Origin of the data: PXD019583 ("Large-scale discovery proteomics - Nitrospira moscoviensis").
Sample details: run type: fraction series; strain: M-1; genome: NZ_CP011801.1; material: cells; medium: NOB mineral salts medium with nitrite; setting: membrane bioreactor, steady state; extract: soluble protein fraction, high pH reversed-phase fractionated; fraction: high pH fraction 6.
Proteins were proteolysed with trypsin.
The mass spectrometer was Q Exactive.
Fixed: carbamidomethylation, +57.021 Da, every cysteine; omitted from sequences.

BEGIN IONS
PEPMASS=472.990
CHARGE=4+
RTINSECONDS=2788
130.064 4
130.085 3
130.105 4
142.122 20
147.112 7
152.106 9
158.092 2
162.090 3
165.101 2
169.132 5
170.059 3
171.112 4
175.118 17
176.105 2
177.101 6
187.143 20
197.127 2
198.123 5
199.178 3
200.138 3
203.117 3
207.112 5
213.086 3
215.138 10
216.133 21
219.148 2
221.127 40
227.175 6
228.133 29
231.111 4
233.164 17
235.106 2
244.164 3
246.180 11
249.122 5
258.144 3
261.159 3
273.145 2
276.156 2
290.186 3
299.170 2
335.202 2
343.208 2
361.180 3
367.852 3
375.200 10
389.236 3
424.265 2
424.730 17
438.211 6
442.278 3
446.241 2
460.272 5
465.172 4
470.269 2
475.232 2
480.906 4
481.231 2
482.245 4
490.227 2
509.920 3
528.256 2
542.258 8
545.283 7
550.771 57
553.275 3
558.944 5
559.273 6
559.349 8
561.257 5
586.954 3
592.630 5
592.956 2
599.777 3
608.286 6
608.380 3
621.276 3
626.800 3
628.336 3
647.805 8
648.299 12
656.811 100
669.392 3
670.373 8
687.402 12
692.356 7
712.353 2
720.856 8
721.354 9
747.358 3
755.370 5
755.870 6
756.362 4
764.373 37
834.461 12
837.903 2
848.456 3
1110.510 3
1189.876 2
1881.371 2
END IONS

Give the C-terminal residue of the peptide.
The residue is arginine (R).

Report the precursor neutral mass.
That works out to 1887.931 Da: (m/z − 1.00728) × 4.

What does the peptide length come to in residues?
Residue count: 15.

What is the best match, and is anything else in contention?
LTFSKPDHDRFPCLR [0.99]

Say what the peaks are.
656.811 = y10++; 550.771 = y8++; 221.127 = internal TF-CO; 764.373 = y12++; 216.133 = internal SK; 187.143 = a2; 175.118 = y1; 424.730 = y6++; 648.299 = y10-NH3++; 215.138 = b2; 721.354 = b12++; 542.258 = y8-NH3++; 720.856 = y11++; 647.805 = y10-H2O++; 545.283 = y4; 692.356 = y5; 608.286 = y9++; 438.211 = y10+++; 755.870 = y12-NH3++; 559.273 = y13+++ M+1; 249.122 = internal TF; 207.112 = internal FS-CO; 592.630 = y14+++; 558.944 = y13+++; 755.370 = y12-H2O++; 198.123 = internal SK-H2O; 561.257 = internal RFPC; 480.906 = y11+++; 231.111 = internal TF-H2O; 465.172 = internal PDHD; 482.245 = y7++; 509.920 = y12+++; 848.456 = y6; 213.086 = internal PD; 599.777 = y9-NH3++; 158.092 = y1-NH3; 837.903 = y13++; 528.256 = y4-NH3; 712.353 = b12-H2O++; 273.145 = y4++; 235.106 = internal FS; 197.127 = b2-H2O